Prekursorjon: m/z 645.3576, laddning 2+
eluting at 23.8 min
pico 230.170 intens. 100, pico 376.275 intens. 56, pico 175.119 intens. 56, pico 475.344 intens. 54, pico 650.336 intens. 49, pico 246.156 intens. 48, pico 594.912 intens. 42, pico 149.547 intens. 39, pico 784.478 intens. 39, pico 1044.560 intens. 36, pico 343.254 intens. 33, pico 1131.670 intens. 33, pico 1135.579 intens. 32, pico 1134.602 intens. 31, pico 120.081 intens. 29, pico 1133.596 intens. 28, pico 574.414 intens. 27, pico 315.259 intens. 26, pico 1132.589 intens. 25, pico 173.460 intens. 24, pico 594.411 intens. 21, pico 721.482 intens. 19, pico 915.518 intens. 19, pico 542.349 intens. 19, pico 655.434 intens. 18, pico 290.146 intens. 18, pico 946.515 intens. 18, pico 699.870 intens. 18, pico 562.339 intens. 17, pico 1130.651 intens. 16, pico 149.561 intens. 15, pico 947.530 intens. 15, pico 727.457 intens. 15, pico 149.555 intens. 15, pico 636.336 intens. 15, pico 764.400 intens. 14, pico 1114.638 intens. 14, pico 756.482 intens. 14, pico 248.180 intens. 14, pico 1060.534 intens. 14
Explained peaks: y1 (175.119); y2 (246.156); b3 (542.349); b4 (655.434); b5 (784.478); b6 (915.518); b7 (1044.560); a5 (756.482); whole tag (230.170)
Putative peptide: [TMT6plex]-AQLLEMEAR (0.99)
PTMs: a TMT 6/10/11-plex tag on the N-terminus | Elemental formula: C52[13C]4H97N14[15N]O17S | Calculated mass: 1288.7012 Da | Error: -0.4 ppm | Explained intensity: 31% | Backbone bonds with an ion: 6 of 8 | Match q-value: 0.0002 | Source protein: Coiled-coil domain-containing protein 166 (CCDC166, P0CW27) | Measured neutral mass: 1288.701 Da | Order taken from the database: A1-L3

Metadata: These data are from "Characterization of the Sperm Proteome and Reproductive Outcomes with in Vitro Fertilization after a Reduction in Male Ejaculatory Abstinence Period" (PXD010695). In terms of species, the sample is from Homo sapiens. Sample details: material: sperm from semen; clinical group: normal. Peptides were produced with trypsin as the protease. MS2 spectra: HCD, acquired on Orbitrap Fusion.